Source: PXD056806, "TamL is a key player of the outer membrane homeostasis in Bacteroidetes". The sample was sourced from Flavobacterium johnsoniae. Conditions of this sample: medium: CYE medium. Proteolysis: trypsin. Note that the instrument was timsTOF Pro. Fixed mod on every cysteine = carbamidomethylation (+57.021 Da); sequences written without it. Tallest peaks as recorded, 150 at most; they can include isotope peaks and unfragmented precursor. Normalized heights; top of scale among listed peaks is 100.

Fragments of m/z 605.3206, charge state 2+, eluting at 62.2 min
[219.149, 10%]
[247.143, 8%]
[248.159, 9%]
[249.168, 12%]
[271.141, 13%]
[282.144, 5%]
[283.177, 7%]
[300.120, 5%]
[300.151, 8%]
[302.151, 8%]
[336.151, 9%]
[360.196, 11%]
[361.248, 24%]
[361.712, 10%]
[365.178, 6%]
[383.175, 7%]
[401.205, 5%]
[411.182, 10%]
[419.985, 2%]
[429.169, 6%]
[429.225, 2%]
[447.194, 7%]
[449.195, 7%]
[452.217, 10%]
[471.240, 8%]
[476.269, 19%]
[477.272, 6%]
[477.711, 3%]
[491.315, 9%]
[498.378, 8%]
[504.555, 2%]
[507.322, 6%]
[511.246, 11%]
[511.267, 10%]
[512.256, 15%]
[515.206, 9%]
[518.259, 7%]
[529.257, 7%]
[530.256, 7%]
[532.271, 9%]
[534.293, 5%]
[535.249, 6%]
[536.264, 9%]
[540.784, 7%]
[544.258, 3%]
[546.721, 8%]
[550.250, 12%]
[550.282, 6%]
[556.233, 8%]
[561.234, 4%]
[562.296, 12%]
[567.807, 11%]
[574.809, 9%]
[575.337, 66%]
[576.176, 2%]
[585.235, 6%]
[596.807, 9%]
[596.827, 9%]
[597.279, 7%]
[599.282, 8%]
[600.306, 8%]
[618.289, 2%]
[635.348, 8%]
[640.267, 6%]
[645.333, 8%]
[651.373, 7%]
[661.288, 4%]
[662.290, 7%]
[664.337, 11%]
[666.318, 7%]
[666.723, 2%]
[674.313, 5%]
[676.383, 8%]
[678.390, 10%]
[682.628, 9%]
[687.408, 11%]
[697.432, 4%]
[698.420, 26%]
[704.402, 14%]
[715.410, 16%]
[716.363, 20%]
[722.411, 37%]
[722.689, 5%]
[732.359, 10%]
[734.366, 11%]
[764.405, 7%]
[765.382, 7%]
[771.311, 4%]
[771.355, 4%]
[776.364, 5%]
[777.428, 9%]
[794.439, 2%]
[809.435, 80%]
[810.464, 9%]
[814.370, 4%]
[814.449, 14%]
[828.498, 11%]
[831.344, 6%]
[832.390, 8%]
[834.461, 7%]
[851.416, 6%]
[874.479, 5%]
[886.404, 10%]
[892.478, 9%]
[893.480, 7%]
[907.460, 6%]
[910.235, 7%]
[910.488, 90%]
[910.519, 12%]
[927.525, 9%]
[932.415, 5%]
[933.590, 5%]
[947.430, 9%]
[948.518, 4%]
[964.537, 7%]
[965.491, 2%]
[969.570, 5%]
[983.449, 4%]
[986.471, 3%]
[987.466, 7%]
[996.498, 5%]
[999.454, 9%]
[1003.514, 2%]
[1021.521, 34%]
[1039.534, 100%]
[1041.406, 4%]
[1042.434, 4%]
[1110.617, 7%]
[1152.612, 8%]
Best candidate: VAFESLSTLDK (55%); else VAEFSLSTLDK (30%)
These differ by one swap of neighbours.
Measured neutral mass: 1208.627 Da
Fragment matches for the leading candidate: y4 at 476.269; y4+i at 477.272; y9-H2O(2+) at 511.267; p-NH3(2+) at 596.807; y6 at 676.383; b7-H2O at 716.363; b7 at 734.366; y9-H2O at 1021.521; y9 at 1039.534